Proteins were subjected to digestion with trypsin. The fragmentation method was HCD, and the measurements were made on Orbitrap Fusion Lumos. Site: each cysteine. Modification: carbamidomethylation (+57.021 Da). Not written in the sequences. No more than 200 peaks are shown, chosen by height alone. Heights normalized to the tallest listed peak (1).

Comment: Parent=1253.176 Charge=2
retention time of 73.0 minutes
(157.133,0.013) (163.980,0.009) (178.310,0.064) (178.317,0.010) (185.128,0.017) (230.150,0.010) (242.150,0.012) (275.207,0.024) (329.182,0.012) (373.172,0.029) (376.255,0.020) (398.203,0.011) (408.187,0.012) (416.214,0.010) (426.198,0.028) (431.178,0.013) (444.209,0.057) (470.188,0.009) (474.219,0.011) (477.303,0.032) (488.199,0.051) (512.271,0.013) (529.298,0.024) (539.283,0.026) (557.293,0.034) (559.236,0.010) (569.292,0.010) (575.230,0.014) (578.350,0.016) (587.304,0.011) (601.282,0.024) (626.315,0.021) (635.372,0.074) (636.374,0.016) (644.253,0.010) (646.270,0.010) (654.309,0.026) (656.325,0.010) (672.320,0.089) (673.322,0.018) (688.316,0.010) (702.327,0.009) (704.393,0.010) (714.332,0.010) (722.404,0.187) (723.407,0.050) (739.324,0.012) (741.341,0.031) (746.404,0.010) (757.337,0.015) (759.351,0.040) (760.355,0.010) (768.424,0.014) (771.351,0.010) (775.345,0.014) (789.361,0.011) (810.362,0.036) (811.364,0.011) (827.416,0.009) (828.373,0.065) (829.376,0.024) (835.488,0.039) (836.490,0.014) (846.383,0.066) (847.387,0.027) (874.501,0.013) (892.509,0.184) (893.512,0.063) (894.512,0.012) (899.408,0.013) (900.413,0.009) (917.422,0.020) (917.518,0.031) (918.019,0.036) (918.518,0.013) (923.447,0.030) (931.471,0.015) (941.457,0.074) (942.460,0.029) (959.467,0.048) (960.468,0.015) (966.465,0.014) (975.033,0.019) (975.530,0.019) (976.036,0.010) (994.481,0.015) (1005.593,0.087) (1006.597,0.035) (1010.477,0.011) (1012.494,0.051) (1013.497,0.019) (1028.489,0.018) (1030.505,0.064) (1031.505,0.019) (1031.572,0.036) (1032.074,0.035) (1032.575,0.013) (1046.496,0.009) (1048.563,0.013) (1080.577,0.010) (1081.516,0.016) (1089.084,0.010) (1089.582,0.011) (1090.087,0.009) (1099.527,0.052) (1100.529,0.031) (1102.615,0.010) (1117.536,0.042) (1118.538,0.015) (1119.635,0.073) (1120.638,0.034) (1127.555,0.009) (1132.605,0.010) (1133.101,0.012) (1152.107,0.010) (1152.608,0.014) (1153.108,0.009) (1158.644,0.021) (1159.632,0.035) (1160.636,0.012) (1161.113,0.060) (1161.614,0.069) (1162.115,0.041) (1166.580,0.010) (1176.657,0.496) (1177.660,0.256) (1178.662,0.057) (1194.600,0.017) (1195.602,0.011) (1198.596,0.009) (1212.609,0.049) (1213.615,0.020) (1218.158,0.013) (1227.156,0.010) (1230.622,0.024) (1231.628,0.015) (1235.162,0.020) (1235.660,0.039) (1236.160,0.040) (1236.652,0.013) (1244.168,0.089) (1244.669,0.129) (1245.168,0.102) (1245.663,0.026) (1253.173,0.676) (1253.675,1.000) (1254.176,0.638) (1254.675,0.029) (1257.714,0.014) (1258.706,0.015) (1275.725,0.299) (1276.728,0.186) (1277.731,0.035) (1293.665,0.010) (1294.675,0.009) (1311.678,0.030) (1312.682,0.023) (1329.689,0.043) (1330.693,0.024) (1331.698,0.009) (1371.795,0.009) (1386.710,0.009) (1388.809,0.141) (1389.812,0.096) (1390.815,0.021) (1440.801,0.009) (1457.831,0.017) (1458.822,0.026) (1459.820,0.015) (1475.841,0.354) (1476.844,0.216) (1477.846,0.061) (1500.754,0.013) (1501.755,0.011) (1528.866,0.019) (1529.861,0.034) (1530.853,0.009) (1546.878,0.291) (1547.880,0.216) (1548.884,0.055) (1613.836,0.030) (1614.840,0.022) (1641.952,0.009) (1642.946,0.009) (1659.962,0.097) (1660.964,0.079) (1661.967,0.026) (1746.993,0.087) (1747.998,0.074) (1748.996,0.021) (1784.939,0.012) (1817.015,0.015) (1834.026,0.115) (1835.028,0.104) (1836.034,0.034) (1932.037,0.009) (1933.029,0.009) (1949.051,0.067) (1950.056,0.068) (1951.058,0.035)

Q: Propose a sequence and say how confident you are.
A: ALGSDLDSSLASLVGNLGISGTTTKK (very high)

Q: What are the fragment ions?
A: 275.207 is y2, 376.255 is y3, 477.303 is y4, 578.350 is y5, 635.372 is y6, 722.404 is y7, 835.488 is y8, 892.509 is y9, 1005.593 is y10, 1119.635 is y11, 1176.657 is y12, 1275.725 is y13, 1388.809 is y14, 1475.841 is y15, 1546.878 is y16, 1659.962 is y17, 1746.993 is y18, 1834.026 is y19, 917.518 is y19(2+), 1949.051 is y20, 975.033 is y20(2+), 1031.572 is y21(2+), 1089.084 is y22(2+), 1132.605 is y23(2+), 1161.113 is y24(2+), 185.128 is b2, 242.150 is b3, 329.182 is b4, 444.209 is b5, 557.293 is b6, 672.320 is b7, 759.351 is b8, 846.383 is b9, 959.467 is b10, 1030.505 is b11, 1117.536 is b12, 1230.622 is b13, 1329.689 is b14, 1386.710 is b15, 1500.754 is b16, 1613.836 is b17, 704.393 is y7-H2O, 874.501 is y9-H2O, 1102.615 is y11-NH3, 1158.644 is y12-H2O, 1159.632 is y12-NH3, 1257.714 is y13-H2O, 1258.706 is y13-NH3, 1371.795 is y14-NH3, 1457.831 is y15-H2O, 1458.822 is y15-NH3, 1528.866 is y16-H2O, 1529.861 is y16-NH3, 1641.952 is y17-H2O, 1817.015 is y19-NH3, 1932.037 is y20-NH3, 1080.577 is y22-NH3(2+), 1152.107 is y24-H2O(2+), 426.198 is b5-H2O, 539.283 is b6-H2O, 654.309 is b7-H2O, 741.341 is b8-H2O, 828.373 is b9-H2O, 941.457 is b10-H2O, 1012.494 is b11-H2O, 1099.527 is b12-H2O, 1212.609 is b13-H2O, 1311.678 is b14-H2O, 157.133 is a2, 416.214 is a5, 529.298 is a6, 931.471 is a10, 1244.168 is precursor-H2O(2+), 1253.173 is precursor(2+), 230.150 is int TK, 373.172 is int LGSD, 431.178 is int SDLD, 636.374 is y6 iso1, 673.322 is b7 iso1, 723.407 is y7 iso1, 760.355 is b8 iso1, 829.376 is b9-H2O iso1, 836.490 is y8 iso1, 847.387 is b9 iso1, 893.512 is y9 iso1, 894.512 is y9 iso2, 918.019 is y19(2+) iso1, 918.518 is y19(2+) iso2, 942.460 is b10-H2O iso1, 960.468 is b10 iso1, 975.530 is y20(2+) iso1, 976.036 is y20(2+) iso2, 1006.597 is y10 iso1, 1013.497 is b11-H2O iso1, 1031.505 is b11 iso1, 1032.074 is y21(2+) iso1, 1032.575 is y21(2+) iso2, 1089.582 is y22(2+) iso1, 1090.087 is y22(2+) iso2, 1100.529 is b12-H2O iso1, 1118.538 is b12 iso1, 1120.638 is y11 iso1, 1133.101 is y23(2+) iso1, 1152.608 is y24-H2O(2+) iso1, 1153.108 is y24-H2O(2+) iso2, 1160.636 is y12-NH3 iso1, 1161.614 is y24(2+) iso1, 1162.115 is y24(2+) iso2, 1177.660 is y12 iso1, 1178.662 is y12 iso2, 1213.615 is b13-H2O iso1, 1231.628 is b13 iso1, 1244.669 is precursor-H2O(2+) iso1, 1245.168 is precursor-H2O(2+) iso2, 1245.663 is precursor-H2O(2+) iso3, 1253.675 is precursor(2+) iso1, 1254.176 is precursor(2+) iso2, 1254.675 is precursor(2+) iso3, 1276.728 is y13 iso1, 1277.731 is y13 iso2, 1312.682 is b14-H2O iso1, 1330.693 is b14 iso1, 1331.698 is b14 iso2, 1389.812 is y14 iso1, 1390.815 is y14 iso2, 1459.820 is y15-NH3 iso1, 1476.844 is y15 iso1, 1477.846 is y15 iso2, 1501.755 is b16 iso1, 1530.853 is y16-NH3 iso1, 1547.880 is y16 iso1, 1548.884 is y16 iso2, 1614.840 is b17 iso1, 1642.946 is y17-H2O iso1, 1660.964 is y17 iso1, 1661.967 is y17 iso2, 1747.998 is y18 iso1, 1748.996 is y18 iso2, 1835.028 is y19 iso1, 1836.034 is y19 iso2, 1933.029 is y20-NH3 iso1, 1950.056 is y20 iso1, 1951.058 is y20 iso2

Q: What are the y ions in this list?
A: y2, y3, y4, y5, y6, y7, y8, y9, y10, y11, y12, y13, y14, y15, y16, y17, y18, y19, y20, y21, y22, y23 and y24.